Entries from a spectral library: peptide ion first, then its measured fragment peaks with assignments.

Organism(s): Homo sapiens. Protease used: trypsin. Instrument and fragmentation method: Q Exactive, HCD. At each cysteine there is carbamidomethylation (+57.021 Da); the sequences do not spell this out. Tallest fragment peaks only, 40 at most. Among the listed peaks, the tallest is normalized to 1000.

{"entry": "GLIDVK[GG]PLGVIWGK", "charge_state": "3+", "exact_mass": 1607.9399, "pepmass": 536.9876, "peak_list": [[143.118, 1000, "a2"], [869.527, 517, "y8"], [390.215, 496, "y3"], [171.113, 364, "b2"], [659.391, 323, "y6"], [204.135, 306, "y2"], [129.103, 281, "y1-H2O"], [136.076, 258], [503.299, 231, "y4"], [457.242, 211, "int(DVK[GG])"], [183.150, 188, "int(PL-CO)"], [110.072, 188], [229.119, 174, "int(ID)"], [367.235, 166, "int(PLGV)"], [147.113, 162, "y1"], [159.092, 160, "W immonium"], [271.141, 154], [120.081, 149], [556.337, 142, "y9++"], [130.087, 137, "y1-NH3"], [187.108, 126, "y2-NH3"], [299.062, 114], [115.087, 111], [453.283, 110, "int(K[GG]PL)"], [243.146, 109], [480.319, 104, "int(PLGVI)"], [189.160, 102], [199.181, 102], [270.124, 98], [130.066, 97], [201.124, 89, "int(ID-CO)"], [270.181, 83, "int(LGV)"], [339.240, 83], [435.268, 83, "y8++"], [268.166, 83, "int(PLG)"], [335.147, 73], [141.103, 71], [456.267, 69], [211.145, 68, "int(PL)"], [335.081, 66]]}
ID confidence: 99%

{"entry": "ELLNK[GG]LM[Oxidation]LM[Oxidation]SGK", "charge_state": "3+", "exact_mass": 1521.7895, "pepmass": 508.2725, "peak_list": [[120.081, 1000], [215.139, 983, "a2"], [143.118, 767], [197.129, 645], [129.103, 622, "y1-H2O"], [551.288, 564, "y5"], [634.325, 522, "y6-CH4SO"], [232.141, 505], [291.167, 478, "y3"], [110.072, 406], [698.324, 372, "y6"], [218.790, 353], [438.203, 324, "y4"], [284.034, 315], [147.113, 294, "y1"], [747.408, 284, "y7-CH4SO"], [228.135, 263], [374.205, 242, "y4-CH4SO"], [694.389, 239, "b5-H2O"], [570.328, 234], [487.289, 233, "y5-CH4SO"], [470.274, 208, "int(LNK[GG])"], [260.034, 203], [130.087, 202, "y1-NH3"], [204.134, 195, "y2"], [243.134, 193, "b2"], [256.202, 190], [133.087, 189], [102.056, 174, "a1"], [141.103, 173], [357.189, 173], [811.406, 168, "y7"], [180.103, 167], [171.113, 166], [495.277, 164, "y8-CH4SO++"], [527.277, 162, "y8++"], [225.124, 161, "b2-H2O"], [242.024, 159], [199.181, 155], [251.151, 155]]}
ID confidence: 99%